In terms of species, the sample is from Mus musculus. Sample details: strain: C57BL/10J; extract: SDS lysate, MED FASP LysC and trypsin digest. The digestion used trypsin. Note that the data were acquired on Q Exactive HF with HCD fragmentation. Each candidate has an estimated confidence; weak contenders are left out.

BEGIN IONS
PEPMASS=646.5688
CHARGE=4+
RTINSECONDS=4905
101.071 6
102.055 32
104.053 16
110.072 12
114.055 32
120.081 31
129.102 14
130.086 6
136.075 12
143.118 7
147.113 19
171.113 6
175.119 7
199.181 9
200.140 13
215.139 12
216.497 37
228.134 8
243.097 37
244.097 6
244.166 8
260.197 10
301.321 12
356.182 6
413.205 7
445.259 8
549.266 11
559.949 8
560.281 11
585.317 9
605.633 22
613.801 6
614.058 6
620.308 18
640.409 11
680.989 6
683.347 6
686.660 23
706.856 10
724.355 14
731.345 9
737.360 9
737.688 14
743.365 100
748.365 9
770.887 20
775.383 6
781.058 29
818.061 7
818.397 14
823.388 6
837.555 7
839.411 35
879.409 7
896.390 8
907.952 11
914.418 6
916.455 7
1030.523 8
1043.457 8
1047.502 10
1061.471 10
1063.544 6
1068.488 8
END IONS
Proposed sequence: [Acetyl]-AELGLNEHHQNEVINYMRFAR
Chance of being right: 99%
Chemical formula: C112H171N35O34S
Matched intensity: 59%
Cleavages seen: 11 of 20
Protein: Leucine zipper transcription factor-like protein 1 (Lztfl1, Q9JHQ5)
Protein's organism: Mus musculus
Observed mass: 2582.246 Da
Peak annotations:
101.071  Q immonium
102.055  E immonium
104.053  M immonium
110.072  H immonium
114.055  b1
120.081  F immonium
136.075  Y immonium
143.118  internal-LG-CO
171.113  internal-LG
175.119  y1
200.140  internal-LN-CO
228.134  internal-LN
243.097  b2
356.182  b3
413.205  b4
559.949  y13^3+
560.281  y13^3+ isotope
585.317  y9^2+
605.633  y14^3+
686.660  y16^3+
706.856  y11^2+
724.355  y17^3+
743.365  y18^3+
770.887  y12^2+
781.058  y19^3+
839.411  y13^2+
907.952  y14^2+
Probably co-isolated: ISSAHDCISFMQAGCELK [z=3] - y1 147.113, y2 260.197, y6 620.308, y7 748.365, y8 879.409, b10 1061.471